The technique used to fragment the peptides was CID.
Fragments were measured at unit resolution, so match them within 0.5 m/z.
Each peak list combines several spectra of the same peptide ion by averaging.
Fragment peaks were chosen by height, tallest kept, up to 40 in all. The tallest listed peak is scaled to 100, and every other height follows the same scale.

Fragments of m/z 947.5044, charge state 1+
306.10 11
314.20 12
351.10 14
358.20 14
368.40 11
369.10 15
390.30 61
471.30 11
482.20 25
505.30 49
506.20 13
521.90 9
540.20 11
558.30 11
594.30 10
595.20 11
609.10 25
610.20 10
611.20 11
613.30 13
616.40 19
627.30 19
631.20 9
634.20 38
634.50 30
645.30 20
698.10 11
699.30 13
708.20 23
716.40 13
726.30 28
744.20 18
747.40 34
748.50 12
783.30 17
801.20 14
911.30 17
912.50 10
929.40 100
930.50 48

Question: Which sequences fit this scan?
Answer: SLIEDSVGK
Probability correct: 99%

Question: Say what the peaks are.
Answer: parent-H2O = 929.40 | y4 = 390.30 | y5 = 505.30 | y6 = 634.20 | y7 = 747.40 | b7-H2O = 726.30 | b6 = 645.30 | b6-H2O = 627.30 | b7 = 744.20 | b8-H2O = 783.30 | a7 = 716.40 | y5 iso1 = 506.20 | b3 = 314.20 | y7 iso1 = 748.50 | b5 = 558.30 | b5-H2O = 540.20

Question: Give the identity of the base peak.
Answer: The ion parent-H2O gives the peak at m/z 929.40; it corresponds to the whole peptide after loss of water.

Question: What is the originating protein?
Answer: Methyl-accepting chemotaxis protein I (tsr, P02942), residues 419 to 427.

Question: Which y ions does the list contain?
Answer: y4, y5, y6 and y7.

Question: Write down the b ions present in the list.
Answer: b3, b5, b6 and b7.